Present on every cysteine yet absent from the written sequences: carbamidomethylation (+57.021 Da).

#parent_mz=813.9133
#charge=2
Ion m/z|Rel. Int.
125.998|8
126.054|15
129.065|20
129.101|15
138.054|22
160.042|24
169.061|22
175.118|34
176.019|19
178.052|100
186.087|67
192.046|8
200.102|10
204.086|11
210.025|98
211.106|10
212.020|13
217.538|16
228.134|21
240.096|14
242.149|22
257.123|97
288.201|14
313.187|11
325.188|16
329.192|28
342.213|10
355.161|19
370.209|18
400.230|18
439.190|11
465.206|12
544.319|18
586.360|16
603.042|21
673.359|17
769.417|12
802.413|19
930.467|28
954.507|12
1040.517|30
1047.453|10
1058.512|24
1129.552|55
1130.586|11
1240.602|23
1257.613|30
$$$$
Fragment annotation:
- y1 +R, 175.12
- y2 +L, 288.20
- y4 +QQ, 544.32
- y5 +E, 673.36
- y6 +E, 802.41
- y7 +Q, 930.47
- y8 +Q, 1058.51
- y9 +A, 1129.55
- y10 +Q, 1257.61
- b2 +GQ, 186.09
- b3 +A, 257.12
- b4 +L, 370.21
- y8-H2O, 1040.52
- y10-NH3, 1240.60
- b2-NH3, 169.06
- b3-NH3, 240.10
- a4, 342.21
- internal-QA, 200.10
- internal-LQ, 242.15
- internal-QAL, 313.19
Best candidate: GQALQAQQEEQQLR
Reliability: 99%
PTMs: none; Theoretical neutral mass: 1625.8121 Da; Protein: Pericentrin (Pcnt, P48725); Protein's organism: Mus musculus; Neutral mass: 1625.812 Da; Order not shown by the fragments: G1-Q2

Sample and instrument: Sample: Mus musculus. The sample: strain: C57BL/6J; material: testis; time: 8 weeks of age; extract: calmodulin immunoprecipitation eluate. The protein sample was treated with trypsin for digestion. MS used: Q Exactive HF. The software merged each recognised isotope cluster into one peak at charge 1.